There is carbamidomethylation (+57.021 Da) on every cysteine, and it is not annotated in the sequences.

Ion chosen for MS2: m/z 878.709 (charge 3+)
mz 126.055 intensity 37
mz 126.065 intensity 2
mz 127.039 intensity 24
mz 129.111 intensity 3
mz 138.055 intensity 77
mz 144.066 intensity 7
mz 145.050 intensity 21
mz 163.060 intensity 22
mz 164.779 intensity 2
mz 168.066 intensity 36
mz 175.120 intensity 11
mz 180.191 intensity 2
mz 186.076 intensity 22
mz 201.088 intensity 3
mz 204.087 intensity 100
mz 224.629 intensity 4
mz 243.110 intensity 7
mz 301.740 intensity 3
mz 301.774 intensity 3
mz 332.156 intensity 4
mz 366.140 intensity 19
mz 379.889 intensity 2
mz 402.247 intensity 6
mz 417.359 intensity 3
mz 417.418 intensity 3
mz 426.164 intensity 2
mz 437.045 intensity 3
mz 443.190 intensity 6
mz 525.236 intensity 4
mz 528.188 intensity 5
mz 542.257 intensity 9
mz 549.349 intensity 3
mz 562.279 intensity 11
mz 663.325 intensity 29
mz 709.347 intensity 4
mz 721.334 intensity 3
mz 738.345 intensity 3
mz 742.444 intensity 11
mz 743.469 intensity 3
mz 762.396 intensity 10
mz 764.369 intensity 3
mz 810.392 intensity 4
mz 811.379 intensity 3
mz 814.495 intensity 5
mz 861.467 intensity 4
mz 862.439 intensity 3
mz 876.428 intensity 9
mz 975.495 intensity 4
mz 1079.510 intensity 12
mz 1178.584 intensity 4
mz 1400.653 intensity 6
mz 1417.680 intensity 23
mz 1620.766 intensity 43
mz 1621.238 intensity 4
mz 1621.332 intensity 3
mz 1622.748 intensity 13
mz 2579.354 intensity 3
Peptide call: AENQVN[Glycan:HexNAc2Hex5]VTCQVR
Chance of being right: 0.90
Also possible: nothing close
Measured neutral mass: 2633.105 Da
Annotated peaks: HexNAc fragment at 138.055 | HexNAc fragment at 144.066 | HexNAc-2H2O at 168.066 | y1 at 175.120 | HexNAc-H2O at 186.076 | b2 at 201.088 | HexNAc at 204.087 | internal NQ at 243.110 | HexHexNAc at 366.140 | y3 at 402.247 | b4-NH3 at 426.164 | b4 at 443.190 | b5-NH3 at 525.236 | Hex2HexNAc at 528.188 | b5 at 542.257 | y4 at 562.279 | y5 at 663.325 | Y0^2+ at 709.347 | b7-NH3 at 738.345 | y6 at 762.396 | Y0 at 1417.680 | Y1 at 1620.766

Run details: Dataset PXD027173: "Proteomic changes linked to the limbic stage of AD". The sample was taken from Homo sapiens. The sample: material: brain tissue, entorhinal cortex; clinical group: Alzheimer's disease (Braak stage III-IV); extract: NAS-d3 chemical acetylation, unenriched peptides (global proteome and acetylome). The proteins underwent trypsin digestion. Mass spectrometer Q Exactive HF, fragmentation HCD.